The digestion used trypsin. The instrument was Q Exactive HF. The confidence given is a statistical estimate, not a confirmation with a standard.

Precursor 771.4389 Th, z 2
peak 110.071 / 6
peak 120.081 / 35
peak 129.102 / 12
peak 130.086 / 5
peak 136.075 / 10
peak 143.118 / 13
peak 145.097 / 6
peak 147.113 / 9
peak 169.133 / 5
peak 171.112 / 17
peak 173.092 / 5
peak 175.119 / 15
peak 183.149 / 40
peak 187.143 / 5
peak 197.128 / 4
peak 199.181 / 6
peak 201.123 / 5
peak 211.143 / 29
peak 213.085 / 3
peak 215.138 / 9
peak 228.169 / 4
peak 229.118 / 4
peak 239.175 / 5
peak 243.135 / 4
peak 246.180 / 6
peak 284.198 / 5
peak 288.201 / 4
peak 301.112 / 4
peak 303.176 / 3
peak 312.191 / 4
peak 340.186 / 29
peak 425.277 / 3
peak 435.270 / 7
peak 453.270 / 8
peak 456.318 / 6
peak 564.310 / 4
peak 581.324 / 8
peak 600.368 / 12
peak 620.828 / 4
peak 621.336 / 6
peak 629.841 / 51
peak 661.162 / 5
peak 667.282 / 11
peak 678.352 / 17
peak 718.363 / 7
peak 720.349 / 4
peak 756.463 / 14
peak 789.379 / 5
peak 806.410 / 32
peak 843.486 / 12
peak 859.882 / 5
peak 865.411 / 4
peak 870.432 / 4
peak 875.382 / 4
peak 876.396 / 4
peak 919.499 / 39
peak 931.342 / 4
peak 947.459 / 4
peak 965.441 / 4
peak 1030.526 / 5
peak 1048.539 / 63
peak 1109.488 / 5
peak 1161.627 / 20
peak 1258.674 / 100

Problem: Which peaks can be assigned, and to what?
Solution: immonium F 120.081 | a2 143.118 | b2 171.112 | y1 175.119 | int(IP-CO) 183.149 | int(IP) 211.143 | int(LE-CO) 215.138 | int(LE) 243.135 | b3 284.198 | y2 288.201 | int(PLE) 340.186 | y3 435.270 | int(IPLE) 453.270 | y4 564.310 | y9(2+) 581.324 | y10-H2O(2+) 620.828 | y10-NH3(2+) 621.336 | y10(2+) 629.841 | y5 678.352 | y6-NH3 789.379 | y6 806.410 | y7 919.499 | y8-H2O 1030.526 | y8 1048.539 | y9 1161.627 | y10 1258.674

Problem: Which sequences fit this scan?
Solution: GLIPLEIQNEFLR
Assignment confidence: 0.99

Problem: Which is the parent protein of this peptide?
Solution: N-acetyltransferase domain-containing protein (BATR1942_01365, A0ABM5LTZ6), residues 30 to 42.